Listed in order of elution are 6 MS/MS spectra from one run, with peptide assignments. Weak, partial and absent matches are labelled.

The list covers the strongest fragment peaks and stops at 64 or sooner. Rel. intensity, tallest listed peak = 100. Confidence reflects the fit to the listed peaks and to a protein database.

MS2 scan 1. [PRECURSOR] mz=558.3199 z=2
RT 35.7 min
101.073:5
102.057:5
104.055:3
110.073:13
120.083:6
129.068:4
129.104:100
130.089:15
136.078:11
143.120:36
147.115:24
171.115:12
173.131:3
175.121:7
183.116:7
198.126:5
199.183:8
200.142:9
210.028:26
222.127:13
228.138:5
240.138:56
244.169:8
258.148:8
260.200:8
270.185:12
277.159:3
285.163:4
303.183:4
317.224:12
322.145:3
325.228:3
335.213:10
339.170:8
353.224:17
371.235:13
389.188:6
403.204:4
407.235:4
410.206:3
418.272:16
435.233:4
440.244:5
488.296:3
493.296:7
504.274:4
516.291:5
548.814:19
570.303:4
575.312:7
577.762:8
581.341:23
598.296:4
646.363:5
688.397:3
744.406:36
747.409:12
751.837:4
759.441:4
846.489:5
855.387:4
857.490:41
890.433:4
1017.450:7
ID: EKLYYTGIK as its M+1 isotope - secure
Matched intensity: 64%
Ion assignments:
101.073:5 [?]
102.057:5 [a1]
104.055:3 [?]
110.073:13 [?]
120.083:6 [?]
129.068:4 [?]
129.104:100 [y1-H2O]
130.089:15 [y1-NH3]
136.078:11 [imm(Y)]
143.120:36 [GI-CO internal]
147.115:24 [y1]
171.115:12 [GI internal]
173.131:3 [?]
175.121:7 [?]
183.116:7 [?]
198.126:5 [?]
199.183:8 [?]
200.142:9 [?]
210.028:26 [?]
222.127:13 [?]
228.138:5 [?]
240.138:56 [b2-H2O]
244.169:8 [?]
258.148:8 [b2]
260.200:8 [y2]
270.185:12 [?]
277.159:3 [LY internal]
285.163:4 [?]
303.183:4 [?]
317.224:12 [y3]
322.145:3 [YTG internal]
325.228:3 [?]
335.213:10 [?]
339.170:8 [?]
353.224:17 [b3-H2O]
371.235:13 [b3]
389.188:6 [?]
403.204:4 [?]
407.235:4 [?]
410.206:3 [?]
418.272:16 [y4]
435.233:4 [YTGI internal]
440.244:5 [?]
488.296:3 [?]
493.296:7 [y8 2+]
504.274:4 [?]
516.291:5 [b4-H2O]
548.814:19 [precursor-H2O 2+]
570.303:4 [?]
575.312:7 [?]
577.762:8 [?]
581.341:23 [y5]
598.296:4 [?]
646.363:5 [?]
688.397:3 [?]
744.406:36 [y6]
747.409:12 [?]
751.837:4 [?]
759.441:4 [?]
846.489:5 [?]
855.387:4 [?]
857.490:41 [y7]
890.433:4 [?]
1017.450:7 [?]

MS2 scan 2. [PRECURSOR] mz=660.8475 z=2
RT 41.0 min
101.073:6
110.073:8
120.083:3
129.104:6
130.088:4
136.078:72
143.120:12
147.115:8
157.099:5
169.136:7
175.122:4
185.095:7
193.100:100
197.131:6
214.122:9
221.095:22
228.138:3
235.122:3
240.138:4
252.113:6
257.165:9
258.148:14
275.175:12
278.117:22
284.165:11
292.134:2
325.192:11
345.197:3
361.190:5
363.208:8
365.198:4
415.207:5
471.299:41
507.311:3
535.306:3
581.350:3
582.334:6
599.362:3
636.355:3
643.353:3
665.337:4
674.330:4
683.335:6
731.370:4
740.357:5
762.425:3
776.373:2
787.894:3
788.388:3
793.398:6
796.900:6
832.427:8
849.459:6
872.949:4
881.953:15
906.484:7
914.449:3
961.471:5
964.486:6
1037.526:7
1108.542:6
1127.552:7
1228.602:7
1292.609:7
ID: SPVMIQTSMGAAK - probable; SPVMIQTSMAGAK - outside chance
The peaks leave doubt about the order of one residue pair.
Matched intensity: 13%
Ion assignments, taking the likeliest candidate:
101.073:6 [imm(Q)]
110.073:8 [?]
120.083:3 [?]
129.104:6 [y1-H2O]
130.088:4 [y1-NH3]
136.078:72 [?]
143.120:12 [?]
147.115:8 [y1]
157.099:5 [a2]
169.136:7 [?]
175.122:4 [?]
185.095:7 [b2]
193.100:100 [?]
197.131:6 [?]
214.122:9 [?]
221.095:22 [?]
228.138:3 [?]
235.122:3 [?]
240.138:4 [?]
252.113:6 [?]
257.165:9 [?]
258.148:14 [?]
275.175:12 [?]
278.117:22 [?]
284.165:11 [b3]
292.134:2 [?]
325.192:11 [?]
345.197:3 [?]
361.190:5 [?]
363.208:8 [?]
365.198:4 [?]
415.207:5 [b4]
471.299:41 [?]
507.311:3 [?]
535.306:3 [?]
581.350:3 [?]
582.334:6 [?]
599.362:3 [?]
636.355:3 [?]
643.353:3 [?]
665.337:4 [y7]
674.330:4 [?]
683.335:6 [?]
731.370:4 [?]
740.357:5 [?]
762.425:3 [?]
776.373:2 [y8-NH3]
787.894:3 [?]
788.388:3 [?]
793.398:6 [y8]
796.900:6 [?]
832.427:8 [?]
849.459:6 [?]
872.949:4 [?]
881.953:15 [?]
906.484:7 [y9]
914.449:3 [?]
961.471:5 [?]
964.486:6 [?]
1037.526:7 [y10]
1108.542:6 [?]
1127.552:7 [?]
1228.602:7 [?]
1292.609:7 [?]

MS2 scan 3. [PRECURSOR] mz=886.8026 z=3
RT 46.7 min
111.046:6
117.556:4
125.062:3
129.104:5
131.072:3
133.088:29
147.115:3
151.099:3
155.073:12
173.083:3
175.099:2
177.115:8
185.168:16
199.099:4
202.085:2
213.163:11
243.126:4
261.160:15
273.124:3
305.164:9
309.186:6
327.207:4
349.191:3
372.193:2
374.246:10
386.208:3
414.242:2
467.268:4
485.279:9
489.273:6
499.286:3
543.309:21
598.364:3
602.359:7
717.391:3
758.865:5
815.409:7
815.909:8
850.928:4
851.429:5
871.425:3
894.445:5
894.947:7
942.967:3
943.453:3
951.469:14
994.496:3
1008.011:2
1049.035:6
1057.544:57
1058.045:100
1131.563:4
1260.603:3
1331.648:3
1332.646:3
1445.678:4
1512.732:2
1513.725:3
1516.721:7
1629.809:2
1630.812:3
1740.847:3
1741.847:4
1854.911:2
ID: LNWAIIGTGTIANEMATSFM[+15.9949]KKDK as its M+2 isotope - uncertain; LNWAIIGTGTIANEM[+15.9949]ATSFMKKDK as its M+2 isotope - uncertain
The doubt is over which residue is modified.
Ion assignments, taking the likeliest candidate:
111.046:6 [?]
117.556:4 [?]
125.062:3 [?]
129.104:5 [y1-H2O]
131.072:3 [?]
133.088:29 [?]
147.115:3 [y1]
151.099:3 [?]
155.073:12 [?]
173.083:3 [?]
175.099:2 [?]
177.115:8 [?]
185.168:16 [?]
199.099:4 [?]
202.085:2 [?]
213.163:11 [?]
243.126:4 [?]
261.160:15 [?]
273.124:3 [?]
305.164:9 [?]
309.186:6 [?]
327.207:4 [?]
349.191:3 [?]
372.193:2 [?]
374.246:10 [?]
386.208:3 [?]
414.242:2 [?]
467.268:4 [?]
485.279:9 [?]
489.273:6 [?]
499.286:3 [?]
543.309:21 [?]
598.364:3 [?]
602.359:7 [?]
717.391:3 [?]
758.865:5 [y13 2+]
815.409:7 [y14 2+]
815.909:8 [y14 2+ M+1]
850.928:4 [?]
851.429:5 [?]
871.425:3 [?]
894.445:5 [y16 2+]
894.947:7 [y16 2+ M+1]
942.967:3 [?]
943.453:3 [?]
951.469:14 [?]
994.496:3 [?]
1008.011:2 [?]
1049.035:6 [?]
1057.544:57 [?]
1058.045:100 [?]
1131.563:4 [?]
1260.603:3 [?]
1331.648:3 [y11]
1332.646:3 [y11 M+1]
1445.678:4 [y12]
1512.732:2 [?]
1513.725:3 [?]
1516.721:7 [y13]
1629.809:2 [y14]
1630.812:3 [y14 M+1]
1740.847:3 [?]
1741.847:4 [?]
1854.911:2 [?]

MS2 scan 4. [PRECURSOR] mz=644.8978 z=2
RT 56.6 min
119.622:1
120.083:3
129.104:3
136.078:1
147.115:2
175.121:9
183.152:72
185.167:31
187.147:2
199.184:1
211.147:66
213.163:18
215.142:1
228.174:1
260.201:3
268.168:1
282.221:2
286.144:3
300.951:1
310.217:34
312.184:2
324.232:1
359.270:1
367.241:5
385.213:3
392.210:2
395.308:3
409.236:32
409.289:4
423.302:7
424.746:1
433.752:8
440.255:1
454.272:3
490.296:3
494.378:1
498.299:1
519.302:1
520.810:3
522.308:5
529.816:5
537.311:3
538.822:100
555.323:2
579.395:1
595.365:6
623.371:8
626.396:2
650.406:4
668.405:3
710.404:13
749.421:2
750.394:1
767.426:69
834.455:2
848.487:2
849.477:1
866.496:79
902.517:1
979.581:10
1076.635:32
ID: VLPIVGSTIPHR - secure
Matched intensity: 92%
Ion assignments:
119.622:1 [?]
120.083:3 [?]
129.104:3 [?]
136.078:1 [?]
147.115:2 [?]
175.121:9 [y1]
183.152:72 [LP-CO internal]
185.167:31 [a2]
187.147:2 [TI-CO internal]
199.184:1 [?]
211.147:66 [LP internal]
213.163:18 [b2]
215.142:1 [TI internal]
228.174:1 [?]
260.201:3 [?]
268.168:1 [?]
282.221:2 [a3]
286.144:3 [?]
300.951:1 [?]
310.217:34 [b3]
312.184:2 [y2]
324.232:1 [LPI internal]
359.270:1 [?]
367.241:5 [PIVG internal]
385.213:3 [?]
392.210:2 [y3-NH3]
395.308:3 [a4]
409.236:32 [y3]
409.289:4 [?]
423.302:7 [b4]
424.746:1 [y8-H2O 2+]
433.752:8 [y8 2+]
440.255:1 [?]
454.272:3 [PIVGS internal]
490.296:3 [y9 2+]
494.378:1 [?]
498.299:1 [?]
519.302:1 [?]
520.810:3 [?]
522.308:5 [?]
529.816:5 [y10-H2O 2+]
537.311:3 [?]
538.822:100 [y10 2+]
555.323:2 [PIVGST internal]
579.395:1 [b6]
595.365:6 [y11 2+]
623.371:8 [y5]
626.396:2 [?]
650.406:4 [?]
668.405:3 [?]
710.404:13 [y6]
749.421:2 [y7-H2O]
750.394:1 [y7-NH3]
767.426:69 [y7]
834.455:2 [?]
848.487:2 [y8-H2O]
849.477:1 [y8-NH3]
866.496:79 [y8]
902.517:1 [?]
979.581:10 [y9]
1076.635:32 [y10]

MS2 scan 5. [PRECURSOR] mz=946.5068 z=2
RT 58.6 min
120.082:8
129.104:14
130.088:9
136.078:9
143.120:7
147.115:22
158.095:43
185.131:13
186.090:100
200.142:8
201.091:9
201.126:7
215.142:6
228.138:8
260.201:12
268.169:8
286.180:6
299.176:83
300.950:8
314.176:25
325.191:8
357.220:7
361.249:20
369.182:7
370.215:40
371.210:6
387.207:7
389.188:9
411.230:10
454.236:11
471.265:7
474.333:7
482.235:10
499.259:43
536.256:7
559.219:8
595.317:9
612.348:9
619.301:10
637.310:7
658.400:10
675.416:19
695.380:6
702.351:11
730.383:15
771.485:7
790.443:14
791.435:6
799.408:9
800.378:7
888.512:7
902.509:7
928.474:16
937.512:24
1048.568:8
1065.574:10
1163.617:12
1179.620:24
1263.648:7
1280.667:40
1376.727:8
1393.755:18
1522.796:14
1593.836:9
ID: [+57.0215]-GALAELTNQFDSNLTIK - favoured
Ion assignments:
120.082:8 [imm(F)]
129.104:14 [y1-H2O]
130.088:9 [y1-NH3]
136.078:9 [?]
143.120:7 [?]
147.115:22 [y1]
158.095:43 [a2]
185.131:13 [AL internal]
186.090:100 [b2]
200.142:8 [NL-CO internal]
201.091:9 [AE internal]
201.126:7 [?]
215.142:6 [LT internal]
228.138:8 [NL internal]
260.201:12 [y2]
268.169:8 [?]
286.180:6 [?]
299.176:83 [b3]
300.950:8 [?]
314.176:25 [LAE internal]
325.191:8 [?]
357.220:7 [?]
361.249:20 [y3]
369.182:7 [?]
370.215:40 [b4]
371.210:6 [?]
387.207:7 [?]
389.188:9 [?]
411.230:10 [?]
454.236:11 [?]
471.265:7 [a5]
474.333:7 [y4]
482.235:10 [?]
499.259:43 [b5]
536.256:7 [?]
559.219:8 [?]
595.317:9 [?]
612.348:9 [b6]
619.301:10 [?]
637.310:7 [?]
658.400:10 [?]
675.416:19 [y6]
695.380:6 [b7-H2O]
702.351:11 [?]
730.383:15 [?]
771.485:7 [?]
790.443:14 [y7]
791.435:6 [?]
799.408:9 [?]
800.378:7 [?]
888.512:7 [?]
902.509:7 [?]
928.474:16 [?]
937.512:24 [y8]
1048.568:8 [?]
1065.574:10 [y9]
1163.617:12 [?]
1179.620:24 [y10]
1263.648:7 [y11-NH3]
1280.667:40 [y11]
1376.727:8 [y12-NH3]
1393.755:18 [y12]
1522.796:14 [y13]
1593.836:9 [y14]

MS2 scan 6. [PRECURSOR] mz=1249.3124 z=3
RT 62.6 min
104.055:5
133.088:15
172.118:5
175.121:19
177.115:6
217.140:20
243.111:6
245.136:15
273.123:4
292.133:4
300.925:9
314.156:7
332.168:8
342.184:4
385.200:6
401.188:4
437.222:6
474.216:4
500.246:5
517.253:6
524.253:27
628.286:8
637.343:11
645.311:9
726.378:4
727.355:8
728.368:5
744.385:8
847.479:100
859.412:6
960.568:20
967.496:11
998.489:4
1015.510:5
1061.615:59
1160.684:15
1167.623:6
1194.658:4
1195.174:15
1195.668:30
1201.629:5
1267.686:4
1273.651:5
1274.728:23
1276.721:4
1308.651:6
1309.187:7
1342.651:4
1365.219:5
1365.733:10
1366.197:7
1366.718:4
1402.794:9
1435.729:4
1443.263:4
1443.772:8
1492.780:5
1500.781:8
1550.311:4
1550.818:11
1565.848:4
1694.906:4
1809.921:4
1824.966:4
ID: MLSANQVDGVIAGSHN[+0.9840]LNIDEYQNVTLPIISFDR as its M+1 isotope - uncertain; MLSANQVDGVIAGSHNLN[+0.9840]IDEYQNVTLPIISFDR as its M+1 isotope - outside chance; MLSANQVDGVIAGSHNLNIDEYQNVTLPIISFDR as its M+2 isotope - outside chance
The 1 Da shift has two readings: isotope or deamidation.
Ion assignments, taking the likeliest candidate:
104.055:5 [imm(M)]
133.088:15 [?]
172.118:5 [?]
175.121:19 [y1]
177.115:6 [?]
217.140:20 [a2]
243.111:6 [NQ internal]
245.136:15 [b2]
273.123:4 [y2-NH3]
292.133:4 [YQ internal]
300.925:9 [?]
314.156:7 [b3-H2O]
332.168:8 [b3]
342.184:4 [NQV internal]
385.200:6 [b4-H2O]
401.188:4 [?]
437.222:6 [y3]
474.216:4 [?]
500.246:5 [?]
517.253:6 [b5]
524.253:27 [y4]
628.286:8 [b6-NH3]
637.343:11 [y5]
645.311:9 [b6]
726.378:4 [b7-H2O]
727.355:8 [b7-NH3]
728.368:5 [?]
744.385:8 [b7]
847.479:100 [y7]
859.412:6 [b8]
960.568:20 [y8]
967.496:11 [?]
998.489:4 [b10-NH3]
1015.510:5 [b10]
1061.615:59 [y9]
1160.684:15 [y10]
1167.623:6 [?]
1194.658:4 [?]
1195.174:15 [?]
1195.668:30 [?]
1201.629:5 [y20 2+]
1267.686:4 [?]
1273.651:5 [y22 2+]
1274.728:23 [y11]
1276.721:4 [?]
1308.651:6 [?]
1309.187:7 [?]
1342.651:4 [b25 2+]
1365.219:5 [?]
1365.733:10 [?]
1366.197:7 [?]
1366.718:4 [?]
1402.794:9 [y12]
1435.729:4 [?]
1443.263:4 [?]
1443.772:8 [y26 2+]
1492.780:5 [?]
1500.781:8 [?]
1550.311:4 [?]
1550.818:11 [y28 2+]
1565.848:4 [y13]
1694.906:4 [y14]
1809.921:4 [y15]
1824.966:4 [?]

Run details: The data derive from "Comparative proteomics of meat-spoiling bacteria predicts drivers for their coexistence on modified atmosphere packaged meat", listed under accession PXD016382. Sample conditions: material: bacterial cells; medium: meat simulation medium; time: exponential growth phase. Peptides were produced with trypsin as the protease. Instrument and fragmentation method: Q Exactive HF-X, HCD.